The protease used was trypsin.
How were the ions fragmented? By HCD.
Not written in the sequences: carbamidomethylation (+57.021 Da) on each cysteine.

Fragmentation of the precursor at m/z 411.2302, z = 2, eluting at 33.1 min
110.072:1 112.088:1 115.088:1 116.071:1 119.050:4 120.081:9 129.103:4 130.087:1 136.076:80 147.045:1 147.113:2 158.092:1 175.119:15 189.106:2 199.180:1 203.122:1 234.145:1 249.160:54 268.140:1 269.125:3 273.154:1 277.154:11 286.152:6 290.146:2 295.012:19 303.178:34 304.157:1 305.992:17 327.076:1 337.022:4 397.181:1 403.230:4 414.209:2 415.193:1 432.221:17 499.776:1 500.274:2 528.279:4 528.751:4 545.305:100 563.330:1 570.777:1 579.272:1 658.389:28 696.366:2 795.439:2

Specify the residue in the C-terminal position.
The residue is arginine (R).

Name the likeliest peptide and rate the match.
{"YLLEQR": "confident, 99%"}

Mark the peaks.
175.12: y1, 303.18: y2, 432.22: y3, 545.31: y4, 273.15: y4^2+, 658.39: y5, 277.15: b2, 158.09: y1-17, 286.15: y2-17, 414.21: y3-18, 415.19: y3-17, 528.28: y4-17, 249.16: a2, 112.09: imm. R-17, 136.08: imm. Y

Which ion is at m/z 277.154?
m/z 277.154 is b2: the first 2 residues (YL), charge 1+.

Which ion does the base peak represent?
At m/z 545.305: y4, corresponding to the last 4 residues (LEQR), charge 1+.

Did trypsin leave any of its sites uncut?
Zero missed sites.